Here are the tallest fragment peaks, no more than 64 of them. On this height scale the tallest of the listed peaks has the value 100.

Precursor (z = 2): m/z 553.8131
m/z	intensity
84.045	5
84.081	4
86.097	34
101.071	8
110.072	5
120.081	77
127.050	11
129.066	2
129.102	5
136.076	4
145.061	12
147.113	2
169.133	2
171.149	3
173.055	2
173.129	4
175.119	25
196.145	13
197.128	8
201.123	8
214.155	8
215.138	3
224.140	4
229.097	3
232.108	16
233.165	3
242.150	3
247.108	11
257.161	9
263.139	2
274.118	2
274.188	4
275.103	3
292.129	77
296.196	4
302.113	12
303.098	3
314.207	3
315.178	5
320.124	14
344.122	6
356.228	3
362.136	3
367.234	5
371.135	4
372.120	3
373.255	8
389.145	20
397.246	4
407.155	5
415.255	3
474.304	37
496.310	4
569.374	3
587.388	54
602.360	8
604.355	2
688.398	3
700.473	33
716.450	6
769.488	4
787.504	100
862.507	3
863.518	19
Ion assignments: [(175.119, "y1 +R"), (274.188, "y2 +V"), (373.255, "y3 +V"), (474.304, "y4 +T"), (587.388, "y5 +L"), (700.473, "y6 +L"), (787.504, "y7 +S"), (173.055, "b1 +(+57.02)-D"), (320.124, "b2 +F"), (407.155, "b3 +S"), (257.161, "y2-17"), (356.228, "y3-17"), (569.374, "y5-18"), (769.488, "y7-18"), (302.113, "b2-18"), (389.145, "b3-18"), (145.061, "a1"), (292.129, "a2"), (173.129, "internal SL-28"), (197.128, "internal LT-18"), (201.123, "internal SL"), (215.138, "internal LT"), (296.196, "internal SLL-18"), (314.207, "internal SLL"), (415.255, "internal SLLT"), (86.097, "L/I immonium"), (120.081, "F immonium")]
Peptide matches:
  (+57.02)-DFSLLTVVR 0.65
  D(+57.02)FSLLTVVR 0.05
The peaks do not settle the modification site.

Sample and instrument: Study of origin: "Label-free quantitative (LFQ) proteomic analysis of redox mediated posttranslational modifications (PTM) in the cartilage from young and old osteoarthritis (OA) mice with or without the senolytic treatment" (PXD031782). The sample under study is from Mus musculus. Experimental condition: strain: C57BL/6; material: knee joint cartilage; health: osteoarthritis (anterior cruciate ligament transection). The proteins underwent trypsin digestion. The mass spectrometer was Q Exactive HF.